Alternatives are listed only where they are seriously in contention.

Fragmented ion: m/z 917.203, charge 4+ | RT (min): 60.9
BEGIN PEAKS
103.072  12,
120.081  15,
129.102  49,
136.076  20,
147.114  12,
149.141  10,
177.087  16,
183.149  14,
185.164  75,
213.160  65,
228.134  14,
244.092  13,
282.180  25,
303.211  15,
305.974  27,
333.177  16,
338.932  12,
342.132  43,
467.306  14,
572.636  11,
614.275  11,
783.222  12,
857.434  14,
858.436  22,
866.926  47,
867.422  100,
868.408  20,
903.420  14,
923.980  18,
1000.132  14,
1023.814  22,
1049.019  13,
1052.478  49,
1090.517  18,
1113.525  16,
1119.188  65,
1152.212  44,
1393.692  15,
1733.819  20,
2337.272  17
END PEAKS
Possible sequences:
#1 IATKNDVDVQIDQESYLPEDIAGGVEIYN[Deamidated]GDRK (prob. 0.45)
Fragment assignments:
129.102: y_1-H2O
136.076: imm Y
147.114: y_1
303.211: y_2
342.132: int. PED
857.434: b_8
867.422: y_16(2+)
923.980: y_17(2+)
1049.019: y_19(2+)
1113.525: y_20(2+)
1733.819: y_16

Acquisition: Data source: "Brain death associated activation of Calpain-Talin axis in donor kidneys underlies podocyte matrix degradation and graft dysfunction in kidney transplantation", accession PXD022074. The analysed material came from Homo sapiens. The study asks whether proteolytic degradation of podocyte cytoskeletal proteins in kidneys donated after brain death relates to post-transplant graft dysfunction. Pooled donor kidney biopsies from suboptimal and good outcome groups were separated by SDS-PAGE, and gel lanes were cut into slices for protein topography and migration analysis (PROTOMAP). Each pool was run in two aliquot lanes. Sample details: run type: fraction series; material: kidney cortex biopsy, pooled; fraction: gel slice 17. Enzymatic digestion was performed using trypsin. The experiment used Q Exactive HF as its mass spectrometer.